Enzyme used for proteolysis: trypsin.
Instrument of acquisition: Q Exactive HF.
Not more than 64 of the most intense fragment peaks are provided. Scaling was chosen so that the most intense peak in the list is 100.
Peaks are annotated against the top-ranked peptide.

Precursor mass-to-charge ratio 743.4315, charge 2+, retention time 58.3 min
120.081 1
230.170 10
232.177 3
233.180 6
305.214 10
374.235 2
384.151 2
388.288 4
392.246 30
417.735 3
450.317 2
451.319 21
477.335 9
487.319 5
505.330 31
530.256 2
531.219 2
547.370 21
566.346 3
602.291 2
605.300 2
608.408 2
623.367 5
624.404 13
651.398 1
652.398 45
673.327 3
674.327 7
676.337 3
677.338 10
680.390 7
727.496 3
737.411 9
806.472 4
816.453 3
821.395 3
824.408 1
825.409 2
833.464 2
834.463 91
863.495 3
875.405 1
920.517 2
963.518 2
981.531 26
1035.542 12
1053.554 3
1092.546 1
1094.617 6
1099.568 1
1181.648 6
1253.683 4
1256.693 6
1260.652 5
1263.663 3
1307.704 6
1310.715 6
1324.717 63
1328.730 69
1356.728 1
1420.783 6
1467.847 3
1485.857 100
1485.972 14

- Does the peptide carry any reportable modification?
  Yes, list a TMTpro tag on the N-terminus and a TMTpro tag on K9.

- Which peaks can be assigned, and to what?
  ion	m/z
y1 +K(+304.21)	451.319
y2 +D	566.346
y3 +G	623.367
y4 +G	680.390
y5 +G	737.411
y6 +P	834.463
y6(2+)	417.735
y7 +F	981.531
y8 +I	1094.617
b1 +(+304.21)-S	392.246
b2 +I	505.330
b3 +F	652.398
b5 +PG	806.472
b6 +G	863.495
b7 +G	920.517
b8 +D	1035.542
y6-H2O	816.453
y7-H2O	963.518
b2-H2O	487.319
a2	477.335
a3	624.404
precursor	1485.857
internal-PGGGD	384.151
Imm-F	120.081
intact tag	305.214

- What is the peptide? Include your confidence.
  (+304.21)-SIFPGGGDK(+304.21)
Probability correct: 99%

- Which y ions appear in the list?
  y1, y2, y3, y4, y5, y6, y7 and y8.

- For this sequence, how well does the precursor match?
  Expected m/z 743.4315; deviation 0.0 ppm.

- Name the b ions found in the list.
  b1, b2, b3, b5, b6, b7 and b8.